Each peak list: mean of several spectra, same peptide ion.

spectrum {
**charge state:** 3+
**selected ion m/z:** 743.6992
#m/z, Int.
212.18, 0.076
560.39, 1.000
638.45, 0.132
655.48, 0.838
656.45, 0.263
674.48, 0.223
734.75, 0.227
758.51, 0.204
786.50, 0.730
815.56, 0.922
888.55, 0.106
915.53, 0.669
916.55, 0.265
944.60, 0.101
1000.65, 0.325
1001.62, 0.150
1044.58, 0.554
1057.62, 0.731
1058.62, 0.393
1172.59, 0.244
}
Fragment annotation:
560.39  y5
638.45  b6-NH3
655.48  b6
734.75  b14-H2O(2+) or b14-NH3(2+)
758.51  a7
786.50  b7
815.56  y8
915.53  b8
916.55  b8 M+1
1000.65  y10
1001.62  y10 M+1
1044.58  b9
1057.62  y11
1058.62  y11 M+1
1172.59  b10
Potential peptides:
1. REQVAAMEEQGGQAALGWAAR [strong]
Modifications: none; Elemental formula: C93H149N31O31S; Explained intensity: 91%; Bond coverage: 8 of 20

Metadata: Derived from Zea mays. The fragments were produced by HCD. Low-resolution MS/MS; allow 0.5 m/z on fragment masses.